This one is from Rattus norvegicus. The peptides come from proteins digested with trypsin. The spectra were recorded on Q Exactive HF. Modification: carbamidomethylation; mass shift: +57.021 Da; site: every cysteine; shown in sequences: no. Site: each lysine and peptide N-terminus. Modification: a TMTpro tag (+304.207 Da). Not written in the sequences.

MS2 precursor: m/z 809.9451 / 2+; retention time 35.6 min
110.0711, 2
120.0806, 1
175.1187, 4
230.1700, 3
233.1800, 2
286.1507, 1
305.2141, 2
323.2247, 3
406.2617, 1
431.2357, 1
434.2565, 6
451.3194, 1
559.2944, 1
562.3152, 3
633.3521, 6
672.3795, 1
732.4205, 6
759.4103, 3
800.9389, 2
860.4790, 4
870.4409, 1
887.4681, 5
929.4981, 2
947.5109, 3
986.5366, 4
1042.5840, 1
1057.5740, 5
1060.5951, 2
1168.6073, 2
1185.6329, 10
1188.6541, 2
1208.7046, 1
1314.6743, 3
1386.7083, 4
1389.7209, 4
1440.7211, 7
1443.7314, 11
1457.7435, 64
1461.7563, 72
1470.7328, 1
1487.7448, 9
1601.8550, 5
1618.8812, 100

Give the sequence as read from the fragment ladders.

The precursor sits at m/z 809.9451 with charge 2+, so the neutral mass is 1617.876 Da.

From a start of water plus a proton (19.018), the y ions read from the C-terminal end:
y1 175.1187: +156.1009 = R
y3 431.2357: +256.1170 = a gap consistent with Q + Q
y4 559.2944: +128.0587 = Q
y5 672.3795: +113.0851 = L/I
y6 759.4103: +87.0308 = S
y7 887.4681: +128.0578 = Q
y8 986.5366: +99.0685 = V
y9 1057.5740: +71.0374 = A
y10 1185.6329: +128.0589 = Q
Step from the final y ion to the whole peptide (MH+): 433.25 = E with the terminal +304.21

The b ladder begins at 1.007 (a proton) and is read from the N-terminus:
b1 434.2565: +433.2492 = E with the terminal +304.21
b2 562.3152: +128.0587 = Q
b3 633.3521: +71.0369 = A
b4 732.4205: +99.0684 = V
b5 860.4790: +128.0585 = Q
b6 947.5109: +87.0319 = S
b7 1060.5951: +113.0842 = L/I
b8 1188.6541: +128.0590 = Q
Delta mass, final b ion to full peptide (MH+ minus water): 412.22 = a stretch of undetermined residues

From these steps alone: EQAVQSLQ<gap 256.1170>R. Mass does not tell L from I, so L stands for either.

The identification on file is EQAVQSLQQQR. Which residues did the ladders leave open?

Gap 256.1170 -> QQ (256.117)
Peptide mass: 1617.876 Da (calculated).

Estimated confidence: 0.99
What each peak is: y1 = 175.1187; y2-NH3 = 286.1507; whole tag = 305.2141; a1 = 406.2617; y3 = 431.2357; b1 = 434.2565; y4 = 559.2944; b2 = 562.3152; b3 = 633.3521; y5 = 672.3795; b4 = 732.4205; y6 = 759.4103; parent-H2O^2 = 800.9389; b5 = 860.4790; y7-NH3 = 870.4409; y7 = 887.4681; b6-H2O = 929.4981; b6 = 947.5109; y8 = 986.5366; b7-H2O = 1042.5840; y9 = 1057.5740; b7 = 1060.5951; y10-NH3 = 1168.6073; y10 = 1185.6329; b8 = 1188.6541; parent = 1618.8812